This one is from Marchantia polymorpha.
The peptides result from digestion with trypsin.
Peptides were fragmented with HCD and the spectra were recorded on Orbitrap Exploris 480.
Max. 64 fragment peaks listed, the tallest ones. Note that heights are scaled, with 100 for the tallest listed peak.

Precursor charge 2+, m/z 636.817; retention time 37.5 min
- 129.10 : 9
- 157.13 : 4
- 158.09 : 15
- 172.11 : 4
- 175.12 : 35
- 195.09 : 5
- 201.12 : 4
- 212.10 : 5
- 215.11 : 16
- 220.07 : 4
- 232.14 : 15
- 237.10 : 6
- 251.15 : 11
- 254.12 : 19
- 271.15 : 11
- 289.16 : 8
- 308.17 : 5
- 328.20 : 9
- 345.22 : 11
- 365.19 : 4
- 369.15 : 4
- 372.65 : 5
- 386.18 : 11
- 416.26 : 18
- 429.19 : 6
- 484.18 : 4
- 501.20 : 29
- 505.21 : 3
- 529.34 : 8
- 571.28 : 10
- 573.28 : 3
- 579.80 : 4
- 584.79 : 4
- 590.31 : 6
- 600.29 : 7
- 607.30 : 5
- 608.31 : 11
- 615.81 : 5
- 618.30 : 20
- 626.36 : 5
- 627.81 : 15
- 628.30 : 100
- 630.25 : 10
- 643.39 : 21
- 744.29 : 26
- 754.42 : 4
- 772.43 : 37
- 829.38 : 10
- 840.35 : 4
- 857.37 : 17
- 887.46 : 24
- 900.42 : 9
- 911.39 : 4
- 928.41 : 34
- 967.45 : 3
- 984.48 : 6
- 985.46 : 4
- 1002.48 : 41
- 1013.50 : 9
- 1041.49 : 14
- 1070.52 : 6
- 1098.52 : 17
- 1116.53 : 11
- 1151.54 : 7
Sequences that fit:
#1 NRDDENLALGR	99%
Modifications: none
Chemical formula: C50H85N19O20
Explained intensity: 81%
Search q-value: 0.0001
Order taken from the database: none
Interpreted peaks: 175.12 y1, 232.14 y2, 345.22 y3, 416.26 y4, 529.34 y5, 643.39 y6, 772.43 y7, 887.46 y8, 1002.48 y9, 579.80 y10 2+, 271.15 b2, 386.18 b3, 501.20 b4, 630.25 b5, 744.29 b6, 372.65 b6 2+, 857.37 b7, 429.19 b7 2+, 928.41 b8, 1041.49 b9, 1098.52 b10, 158.09 y1-NH3, 215.11 y2-NH3, 328.20 y3-NH3, 626.36 y6-NH3, 754.42 y7-H2O, 984.48 y9-H2O, 985.46 y9-NH3, 571.28 y10-NH3 2+, 254.12 b2-NH3, 369.15 b3-NH3, 484.18 b4-NH3, 840.35 b7-NH3, 911.39 b8-NH3, 829.38 a7, 900.42 a8, 1013.50 a9, 1070.52 a10, 627.81 precursor-H2O 2+, 628.30 precursor-NH3 2+